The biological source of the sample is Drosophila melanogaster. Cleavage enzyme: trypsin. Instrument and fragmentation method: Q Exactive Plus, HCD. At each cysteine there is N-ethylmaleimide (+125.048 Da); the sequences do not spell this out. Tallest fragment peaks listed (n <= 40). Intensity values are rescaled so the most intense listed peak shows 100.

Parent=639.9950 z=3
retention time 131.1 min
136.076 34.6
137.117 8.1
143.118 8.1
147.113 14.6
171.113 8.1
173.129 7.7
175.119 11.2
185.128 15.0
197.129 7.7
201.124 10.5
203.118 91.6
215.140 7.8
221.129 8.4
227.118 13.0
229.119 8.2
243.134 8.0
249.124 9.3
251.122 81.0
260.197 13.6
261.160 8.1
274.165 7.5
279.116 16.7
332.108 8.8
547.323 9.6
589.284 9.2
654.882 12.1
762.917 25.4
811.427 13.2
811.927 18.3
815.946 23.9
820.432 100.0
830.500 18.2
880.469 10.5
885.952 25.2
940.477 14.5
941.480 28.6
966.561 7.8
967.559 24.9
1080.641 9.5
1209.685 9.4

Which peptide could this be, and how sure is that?
FMDSEVELHTVIQELK
Confidence: very high

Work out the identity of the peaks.
y1 (147.113); internal TV-CO (173.129); internal TV (201.124); internal EL-CO (215.140); internal EV (229.119); internal EL (243.134); a2 (251.122); y2 (260.197); b2 (279.116); internal DSE (332.108); y11++ (654.882); y13++ (762.917); y14-H2O++ (811.427); y14-H2O++ M+1 (811.927); y14++ (820.432); y7 (830.500); y15++ (885.952); y8 (967.559); y9 (1080.641); y10 (1209.685)